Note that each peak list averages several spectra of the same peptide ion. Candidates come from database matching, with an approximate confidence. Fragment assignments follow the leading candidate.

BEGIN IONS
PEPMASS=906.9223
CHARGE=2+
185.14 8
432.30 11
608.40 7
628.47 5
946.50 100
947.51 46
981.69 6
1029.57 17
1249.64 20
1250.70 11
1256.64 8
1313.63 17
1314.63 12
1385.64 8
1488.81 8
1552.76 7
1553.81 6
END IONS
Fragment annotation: [(946.50, "y(9)"), (947.51, "y(9) iso1"), (1256.64, "y(11)"), (1313.63, "y(12)"), (1314.63, "y(12) iso1"), (1552.76, "y(15)"), (1553.81, "y(15) iso1")]
Proposed sequence: FLPAAGYM[Oxidation]PNPGGSDFR
ID confidence: probable
Modifications: oxidation on M8; Elemental formula: C82H117N21O24S; Intensity explained: 66%; Backbone bonds with an ion: 4 of 16

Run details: Biological source: Zea mays. Fragmentation: HCD. Fragment m/z values are accurate only to about 0.5.